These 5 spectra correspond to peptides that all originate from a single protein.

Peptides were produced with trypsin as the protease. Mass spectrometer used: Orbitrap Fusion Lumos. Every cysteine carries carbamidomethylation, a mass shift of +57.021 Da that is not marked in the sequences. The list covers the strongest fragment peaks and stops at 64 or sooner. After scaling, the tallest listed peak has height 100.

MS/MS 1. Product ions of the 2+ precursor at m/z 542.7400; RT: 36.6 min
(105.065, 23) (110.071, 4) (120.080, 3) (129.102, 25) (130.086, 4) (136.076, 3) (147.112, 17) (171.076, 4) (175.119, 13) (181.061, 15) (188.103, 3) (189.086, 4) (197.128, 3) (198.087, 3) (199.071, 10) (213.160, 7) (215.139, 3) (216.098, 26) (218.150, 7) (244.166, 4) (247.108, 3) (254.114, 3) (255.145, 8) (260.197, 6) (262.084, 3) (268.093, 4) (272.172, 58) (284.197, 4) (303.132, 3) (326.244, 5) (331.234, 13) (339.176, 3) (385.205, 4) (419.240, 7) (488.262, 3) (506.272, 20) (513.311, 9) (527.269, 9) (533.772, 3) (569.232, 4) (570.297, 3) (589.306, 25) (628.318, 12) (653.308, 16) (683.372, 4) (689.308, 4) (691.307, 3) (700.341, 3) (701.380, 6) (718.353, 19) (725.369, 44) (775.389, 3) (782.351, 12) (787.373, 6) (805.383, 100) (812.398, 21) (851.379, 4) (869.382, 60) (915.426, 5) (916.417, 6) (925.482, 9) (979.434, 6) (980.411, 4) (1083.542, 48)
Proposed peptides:
* SQSEM(+15.99)SFPR: very strong, 99%
Explained peaks: y1+ = 175.119 | y2+ = 272.172 | y3+ = 419.240 | y4+ = 506.272 | y5+ = 653.308 | y6+ = 782.351 | y7+ = 869.382 | b2+ = 216.098 | b3+ = 303.132 | y2-NH3+ = 255.145 | y4-H2O+ = 488.262 | y5-CH4SO+ = 589.306 | y6-CH4SO+ = 718.353 | y7-CH4SO+ = 805.383 | y7-H2O+ = 851.379 | y8-H2O+ = 979.434 | y8-NH3+ = 980.411 | b2-H2O+ = 198.087 | b2-NH3+ = 199.071 | a2+ = 188.103 | imm(F) = 120.080
Likely co-fragmented peptide: STKPSSLLSPTSHQR (3+, m/z 542.62): b2+ = 189.086 | y4+ = 527.269 | y5+ = 628.318 | b7+ = 701.380 | y6+ = 725.369 | y7+ = 812.398 | y8+ = 925.482

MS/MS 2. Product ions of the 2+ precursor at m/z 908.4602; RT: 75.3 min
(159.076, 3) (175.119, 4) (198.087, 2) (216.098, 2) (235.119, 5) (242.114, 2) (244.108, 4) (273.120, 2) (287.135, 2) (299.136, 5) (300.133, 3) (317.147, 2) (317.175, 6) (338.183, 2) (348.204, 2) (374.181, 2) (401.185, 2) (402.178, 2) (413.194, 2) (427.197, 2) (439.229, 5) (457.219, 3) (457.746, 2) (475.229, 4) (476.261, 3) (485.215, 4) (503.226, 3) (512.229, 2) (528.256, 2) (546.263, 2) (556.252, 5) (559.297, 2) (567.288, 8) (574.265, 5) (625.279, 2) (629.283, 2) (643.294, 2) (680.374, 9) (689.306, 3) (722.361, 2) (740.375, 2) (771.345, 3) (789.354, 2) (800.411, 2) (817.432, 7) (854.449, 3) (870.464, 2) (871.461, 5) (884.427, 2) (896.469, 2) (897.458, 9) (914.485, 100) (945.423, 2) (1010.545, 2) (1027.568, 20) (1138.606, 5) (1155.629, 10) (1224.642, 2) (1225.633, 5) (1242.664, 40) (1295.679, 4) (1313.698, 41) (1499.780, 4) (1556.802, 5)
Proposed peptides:
* TGTGWASQLPHLQTYR: very strong, 99%
Explained peaks: y1+ = 175.119 | y2+ = 338.183 | y3+ = 439.229 | y4+ = 567.288 | y5+ = 680.374 | y6+ = 817.432 | y7+ = 914.485 | y8+ = 1027.568 | y9+ = 1155.629 | y10+ = 1242.664 | y11+ = 1313.698 | y12+ = 1499.780 | y13+ = 1556.802 | b2+ = 159.076 | b4+ = 317.147 | b5+ = 503.226 | b6+ = 574.265 | b8+ = 789.354 | y6-NH3+ = 800.411 | y7-H2O+ = 896.469 | y7-NH3+ = 897.458 | y8-NH3+ = 1010.545 | y9-NH3+ = 1138.606 | y10-H2O+ = 1224.642 | y10-NH3+ = 1225.633 | y11-H2O+ = 1295.679 | b3-H2O+ = 242.114 | b4-H2O+ = 299.136 | b5-H2O+ = 485.215 | b6-H2O+ = 556.252 | b8-H2O+ = 771.345 | b9-H2O+ = 884.427 | a5+ = 475.229 | int(SQ-H2O) = 198.087 | int(SQ) = 216.098 | int(PH) = 235.119 | int(GW) = 244.108 | int(ASQ) = 287.135 | int(LPH) = 348.204 | int(GTGW) = 402.178 | int(QLPH) = 476.261 | int(PHLQTY) = 740.375

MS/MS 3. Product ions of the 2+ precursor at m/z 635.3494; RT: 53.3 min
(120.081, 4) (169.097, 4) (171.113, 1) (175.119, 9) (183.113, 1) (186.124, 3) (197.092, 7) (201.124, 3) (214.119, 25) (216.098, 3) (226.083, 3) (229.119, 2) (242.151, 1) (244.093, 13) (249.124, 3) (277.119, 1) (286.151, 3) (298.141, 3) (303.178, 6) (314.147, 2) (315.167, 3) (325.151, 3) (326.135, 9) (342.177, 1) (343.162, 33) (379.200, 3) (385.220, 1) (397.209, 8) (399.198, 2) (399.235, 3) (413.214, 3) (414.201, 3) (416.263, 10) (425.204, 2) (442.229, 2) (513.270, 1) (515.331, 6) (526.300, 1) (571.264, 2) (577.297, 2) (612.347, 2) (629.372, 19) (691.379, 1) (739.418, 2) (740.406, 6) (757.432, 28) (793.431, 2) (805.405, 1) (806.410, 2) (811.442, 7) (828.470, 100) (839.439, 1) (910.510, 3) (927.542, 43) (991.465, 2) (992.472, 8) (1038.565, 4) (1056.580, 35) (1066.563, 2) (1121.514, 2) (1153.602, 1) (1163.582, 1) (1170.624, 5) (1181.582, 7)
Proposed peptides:
* VNEVAQNVLQR: very strong, 99%
Explained peaks: y1+ = 175.119 | y2+ = 303.178 | y3+ = 416.263 | y4+ = 515.331 | y5+ = 629.372 | y6+ = 757.432 | y7+ = 828.470 | y8+ = 927.542 | y9+ = 1056.580 | y10+ = 1170.624 | b2+ = 214.119 | b3+ = 343.162 | b4+ = 442.229 | b5+ = 513.270 | y2-NH3+ = 286.151 | y3-NH3+ = 399.235 | y5-NH3+ = 612.347 | y6-NH3+ = 740.406 | y7-NH3+ = 811.442 | y8-NH3+ = 910.510 | y9-H2O+ = 1038.565 | y10-NH3+ = 1153.602 | y10-NH3++ = 577.297 | b2-NH3+ = 197.092 | b3-H2O+ = 325.151 | b3-NH3+ = 326.135 | b4-NH3+ = 425.204 | a2+ = 186.124 | a3+ = 315.167 | int(VA) = 171.113 | int(EV-CO) = 201.124 | int(NE-CO) = 216.098 | int(NE-H2O) = 226.083 | int(EV) = 229.119 | int(LQ) = 242.151 | int(NE) = 244.093 | int(AQN) = 314.147 | int(QNV) = 342.177 | int(VAQN) = 413.214 | int(NEVA) = 414.201

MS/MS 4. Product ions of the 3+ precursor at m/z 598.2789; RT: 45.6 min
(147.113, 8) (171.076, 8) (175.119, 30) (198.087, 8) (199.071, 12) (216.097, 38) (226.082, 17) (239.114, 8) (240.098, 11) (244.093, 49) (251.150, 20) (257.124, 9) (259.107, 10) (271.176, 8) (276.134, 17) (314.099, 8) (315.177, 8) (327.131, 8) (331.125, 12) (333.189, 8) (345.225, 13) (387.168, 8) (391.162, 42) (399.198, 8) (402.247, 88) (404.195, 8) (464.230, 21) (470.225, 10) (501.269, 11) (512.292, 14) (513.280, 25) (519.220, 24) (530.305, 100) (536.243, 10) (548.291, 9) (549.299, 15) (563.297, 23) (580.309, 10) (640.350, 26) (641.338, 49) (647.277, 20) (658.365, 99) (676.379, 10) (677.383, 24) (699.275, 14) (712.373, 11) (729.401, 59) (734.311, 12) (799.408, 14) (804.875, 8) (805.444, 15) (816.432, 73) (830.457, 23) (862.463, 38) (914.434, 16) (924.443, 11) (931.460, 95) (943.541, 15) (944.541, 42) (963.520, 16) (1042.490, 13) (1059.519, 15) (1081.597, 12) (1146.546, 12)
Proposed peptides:
* NEFQQSQDSAQQGGLR: very strong, 99%
Explained peaks: y1+ = 175.119 | y3+ = 345.225 | y4+ = 402.247 | y5+ = 530.305 | y6+ = 658.365 | y7+ = 729.401 | y8+ = 816.432 | y9+ = 931.460 | y10+ = 1059.519 | y11+ = 1146.546 | b2+ = 244.093 | b3+ = 391.162 | b4+ = 519.220 | b5+ = 647.277 | b6+ = 734.311 | y2-NH3+ = 271.176 | y5-NH3+ = 513.280 | y6-NH3+ = 641.338 | y7-NH3+ = 712.373 | y8-NH3+ = 799.408 | y9-NH3+ = 914.434 | y10-NH3+ = 1042.490 | b2-H2O+ = 226.082 | a2+ = 216.097 | int(QQ) = 257.124 | int(FQ) = 276.134 | int(SQD) = 331.125 | int(FQQ) = 404.195

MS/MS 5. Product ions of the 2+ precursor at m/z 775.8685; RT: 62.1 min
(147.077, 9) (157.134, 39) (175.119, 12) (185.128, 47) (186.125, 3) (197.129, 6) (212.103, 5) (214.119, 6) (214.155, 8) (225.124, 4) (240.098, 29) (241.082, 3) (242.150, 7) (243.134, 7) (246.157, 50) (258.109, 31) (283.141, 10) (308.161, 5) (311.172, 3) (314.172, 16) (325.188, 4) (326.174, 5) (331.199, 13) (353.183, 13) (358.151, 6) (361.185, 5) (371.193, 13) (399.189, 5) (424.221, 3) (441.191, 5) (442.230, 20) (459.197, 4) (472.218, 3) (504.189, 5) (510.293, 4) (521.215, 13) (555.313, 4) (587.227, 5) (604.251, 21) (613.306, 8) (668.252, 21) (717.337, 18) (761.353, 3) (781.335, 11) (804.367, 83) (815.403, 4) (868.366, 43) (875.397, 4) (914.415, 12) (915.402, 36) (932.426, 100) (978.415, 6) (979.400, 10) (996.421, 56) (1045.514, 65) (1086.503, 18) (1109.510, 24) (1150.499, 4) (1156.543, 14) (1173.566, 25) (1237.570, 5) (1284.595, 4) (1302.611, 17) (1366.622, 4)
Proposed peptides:
* ALEQIQSIM(+15.99)CDAR: very strong, 99%
Explained peaks: y1+ = 175.119 | y2+ = 246.157 | y3+ = 361.185 | y4+ = 521.215 | y5+ = 668.252 | y6+ = 781.335 | y7+ = 868.366 | y8+ = 996.421 | y9+ = 1109.510 | y10+ = 1237.570 | y11+ = 1366.622 | b2+ = 185.128 | b3+ = 314.172 | b4+ = 442.230 | b5+ = 555.313 | y4-NH3+ = 504.189 | y5-CH4SO+ = 604.251 | y6-CH4SO+ = 717.337 | y7-CH4SO+ = 804.367 | y8-CH4SO+ = 932.426 | y8-H2O+ = 978.415 | y8-NH3+ = 979.400 | y9-CH4SO+ = 1045.514 | y10-CH4SO+ = 1173.566 | y11-CH4SO+ = 1302.611 | b4-H2O+ = 424.221 | a2+ = 157.134 | int(LEQ-H2O) = 353.183 | int(LEQ) = 371.193

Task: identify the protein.
Uncharacterized protein (g.33526, A0A1B6EZ02, Cuerna arida).

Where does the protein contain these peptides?
NEFQQSQDSAQQGGLR (20-35), SQSEMSFPR (47-55), TGTGWASQLPHLQTYR (68-83), ALEQIQSIMCDAR (260-272), VNEVAQNVLQR (275-285).

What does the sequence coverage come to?
65 of 287 residues covered (23%).